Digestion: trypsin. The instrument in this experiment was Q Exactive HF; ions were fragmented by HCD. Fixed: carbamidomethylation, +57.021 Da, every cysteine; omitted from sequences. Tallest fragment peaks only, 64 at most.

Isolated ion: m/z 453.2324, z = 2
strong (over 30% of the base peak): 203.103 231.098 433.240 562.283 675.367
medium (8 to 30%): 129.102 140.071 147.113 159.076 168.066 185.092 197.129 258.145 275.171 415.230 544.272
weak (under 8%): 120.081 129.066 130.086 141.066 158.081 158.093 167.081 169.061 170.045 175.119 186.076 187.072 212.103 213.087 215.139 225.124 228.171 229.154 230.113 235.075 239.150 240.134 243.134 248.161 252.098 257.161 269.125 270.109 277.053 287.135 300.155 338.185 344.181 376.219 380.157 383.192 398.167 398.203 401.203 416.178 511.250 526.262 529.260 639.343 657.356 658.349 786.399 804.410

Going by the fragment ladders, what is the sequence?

Precursor record: m/z 453.2324 | charge 2+ | neutral mass 904.450 Da.

y ions in order from the C-terminus, measured from water plus a proton (19.018):
y1 147.113: +128.095 = K
y2 275.171: +128.058 = Q
y3 376.219: +101.048 = T
y4 433.240: +57.021 = G
y5 562.283: +129.043 = E
y6 675.367: +113.084 = L/I
y7 804.410: +129.043 = E
Mass difference, last y ion to MH+: 101.05 = T

b ladder as read from the N-terminus, with a proton (1.007) as the base:
b2 231.098: +230.091 = a gap that could be E + T, or M + V
b3 344.181: +113.083 = L/I

Match: TEIEGTQK, calculated mass 904.450 Da. Caveat: nothing in these steps tells L from I.

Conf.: almost certain
Labelled peaks: 129.102 = y1-H2O, 130.086 = y1-NH3, 141.066 = GT-H2O internal, 147.113 = y1, 159.076 = GT internal, 169.061 = EG-H2O internal, 187.072 = EG internal, 203.103 = a2, 212.103 = TQ-H2O internal, 213.087 = b2-H2O, 215.139 = EI-CO internal, 225.124 = EI-H2O internal, 230.113 = TQ internal, 231.098 = b2, 243.134 = EI internal, 257.161 = y2-H2O, 258.145 = y2-NH3, 269.125 = GTQ-H2O internal, 275.171 = y2, 287.135 = GTQ internal, 300.155 = IEG internal, 338.185 = y6^2, 344.181 = b3, 376.219 = y3, 401.203 = IEGT internal, 415.230 = y4-H2O, 416.178 = EGTQ internal, 433.240 = y4, 544.272 = y5-H2O, 562.283 = y5, 657.356 = y6-H2O, 675.367 = y6, 786.399 = y7-H2O, 804.410 = y7